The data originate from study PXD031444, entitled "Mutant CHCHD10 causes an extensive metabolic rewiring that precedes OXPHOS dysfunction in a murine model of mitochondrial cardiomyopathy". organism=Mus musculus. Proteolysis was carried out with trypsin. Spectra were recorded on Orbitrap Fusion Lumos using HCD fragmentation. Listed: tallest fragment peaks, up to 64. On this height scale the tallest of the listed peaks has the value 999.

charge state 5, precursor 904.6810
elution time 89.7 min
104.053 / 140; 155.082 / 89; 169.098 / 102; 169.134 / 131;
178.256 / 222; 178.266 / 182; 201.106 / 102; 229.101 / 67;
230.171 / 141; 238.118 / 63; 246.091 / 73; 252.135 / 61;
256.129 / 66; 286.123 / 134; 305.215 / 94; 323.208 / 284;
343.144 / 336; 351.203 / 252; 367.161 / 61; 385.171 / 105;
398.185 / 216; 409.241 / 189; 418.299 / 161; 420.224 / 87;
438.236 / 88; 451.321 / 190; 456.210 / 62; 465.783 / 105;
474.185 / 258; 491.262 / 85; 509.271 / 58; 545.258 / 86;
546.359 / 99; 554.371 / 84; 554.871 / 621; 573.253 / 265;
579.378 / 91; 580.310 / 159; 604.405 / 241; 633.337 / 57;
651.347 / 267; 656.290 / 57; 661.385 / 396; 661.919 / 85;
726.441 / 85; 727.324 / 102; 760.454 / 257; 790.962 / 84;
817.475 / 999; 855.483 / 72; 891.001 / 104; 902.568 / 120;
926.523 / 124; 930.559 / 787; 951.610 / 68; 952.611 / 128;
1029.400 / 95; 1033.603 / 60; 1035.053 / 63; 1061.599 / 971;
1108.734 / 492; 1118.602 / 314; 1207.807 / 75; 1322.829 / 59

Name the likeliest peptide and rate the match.
[+304.2071]-IQDVGLMPMGGMVPGPVSAAAPASEAAEEEDVPK[+304.2071]QK[+304.2071]
P(correct): 99%

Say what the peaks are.
m/z 104.053: M immonium
m/z 155.082: PG internal
m/z 169.098: AP internal
m/z 201.106: MP-CO internal
m/z 229.101: MP internal
m/z 238.118: PAS-H2O internal
m/z 246.091: MGG internal
m/z 252.135: PGP internal
m/z 256.129: PAS internal
m/z 286.123: PMG internal
m/z 305.215: tag ion
m/z 343.144: PMGG internal
m/z 351.203: VPGP internal
m/z 385.171: PASE internal
m/z 418.299: b1
m/z 438.236: PGPVS internal
m/z 451.321: y1
m/z 456.210: PASEA internal
m/z 474.185: PMGGM internal
m/z 509.271: PGPVSA internal
m/z 546.359: b2
m/z 554.871: y4(2+)
m/z 573.253: PMGGMV internal
m/z 579.378: y2
m/z 604.405: y5(2+)
m/z 661.385: b3
m/z 661.919: y6(2+)
m/z 726.441: y7(2+)
m/z 760.454: b4
m/z 790.962: y8(2+)
m/z 817.475: b5
m/z 855.483: y9(2+)
m/z 891.001: y10(2+)
m/z 902.568: a6
m/z 926.523: y11(2+)
m/z 930.559: b6
m/z 1033.603: a7
m/z 1061.599: b7
m/z 1108.734: y4
m/z 1118.602: y15(2+)
m/z 1207.807: y5
m/z 1322.829: y6

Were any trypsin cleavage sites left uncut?
1, C-terminal to K34.

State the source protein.
Large ribosomal subunit protein bL12m (Mrpl12, Q9DB15), residues 93 to 128.